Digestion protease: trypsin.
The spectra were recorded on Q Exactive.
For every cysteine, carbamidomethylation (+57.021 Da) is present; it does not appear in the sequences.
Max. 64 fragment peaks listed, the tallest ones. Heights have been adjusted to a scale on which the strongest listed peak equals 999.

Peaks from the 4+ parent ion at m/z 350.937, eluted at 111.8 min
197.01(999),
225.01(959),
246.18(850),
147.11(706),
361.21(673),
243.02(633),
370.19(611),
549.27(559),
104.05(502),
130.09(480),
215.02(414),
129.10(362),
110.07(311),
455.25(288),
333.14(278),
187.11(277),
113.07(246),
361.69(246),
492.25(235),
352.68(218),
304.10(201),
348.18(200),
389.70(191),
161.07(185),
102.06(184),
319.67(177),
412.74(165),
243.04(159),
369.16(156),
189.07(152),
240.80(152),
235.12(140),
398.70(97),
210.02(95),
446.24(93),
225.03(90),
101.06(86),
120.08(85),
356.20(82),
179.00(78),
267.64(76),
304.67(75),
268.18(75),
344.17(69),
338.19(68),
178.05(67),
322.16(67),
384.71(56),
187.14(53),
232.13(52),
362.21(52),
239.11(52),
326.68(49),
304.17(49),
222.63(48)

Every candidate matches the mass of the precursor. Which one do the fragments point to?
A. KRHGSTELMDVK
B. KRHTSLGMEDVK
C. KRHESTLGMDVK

Answer C: KRHESTLGMDVK.

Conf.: 0.99
Peak annotations: 102.06 -> imm(E), 104.05 -> imm(M), 110.07 -> imm(H), 129.10 -> y1-H2O, 130.09 -> y1-NH3, 147.11 -> y1, 161.07 -> int. GM-CO, 189.07 -> int. GM, 246.18 -> y2, 267.64 -> b4-NH3++, 268.18 -> b2-NH3, 304.10 -> int. GMD, 319.67 -> b5++, 361.21 -> y3, 370.19 -> b6++, 446.24 -> b8-H2O++, 455.25 -> b8++, 492.25 -> y4, 549.27 -> y5